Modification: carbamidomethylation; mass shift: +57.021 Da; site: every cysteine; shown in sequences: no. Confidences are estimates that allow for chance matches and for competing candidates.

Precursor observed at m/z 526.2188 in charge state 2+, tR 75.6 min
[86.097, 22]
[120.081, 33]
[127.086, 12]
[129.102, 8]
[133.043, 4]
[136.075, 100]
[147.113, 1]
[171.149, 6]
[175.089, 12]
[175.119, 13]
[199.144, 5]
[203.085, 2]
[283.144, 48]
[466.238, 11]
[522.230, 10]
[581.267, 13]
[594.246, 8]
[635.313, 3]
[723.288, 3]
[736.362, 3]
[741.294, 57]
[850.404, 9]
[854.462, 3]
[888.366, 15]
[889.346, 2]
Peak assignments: y1 +R (175.12), y3 +QY (466.24), y4 +D (581.27), y5 +C (741.29), y6 +F (888.37), y5-H2O (723.29), a2 (283.14), immonium F (120.08), immonium C(cam) (133.04), immonium Y (136.08)
Candidates, best first:
* YFCDQYR (confidence 99%)
Modifications: only the fixed ones | Chemical formula: C47H62N12O14S | Mass error: +0.1 ppm | Backbone bonds with an ion: 5 of 6 | Protein match: DUF3144 domain-containing protein (PP_2053, Q88L82) | Position in protein: 69-75 | Organism: Pseudomonas putida | Precursor neutral mass: 1050.423 Da | Order taken from the database: Q5-Y6

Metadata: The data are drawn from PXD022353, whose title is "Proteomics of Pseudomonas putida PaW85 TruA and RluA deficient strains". The sample was prepared from Pseudomonas putida KT2440. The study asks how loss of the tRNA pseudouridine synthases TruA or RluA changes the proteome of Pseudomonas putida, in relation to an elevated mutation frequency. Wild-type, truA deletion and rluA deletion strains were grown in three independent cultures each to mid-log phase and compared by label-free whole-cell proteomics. Sample details: strain: PaW85 (KT2440 isogenic); material: whole cells; genotype: wild type; medium: M9 glucose + casamino acids; time: mid-log phase. The proteins had been digested by trypsin. What were the spectra measured on? LTQ Orbitrap XL.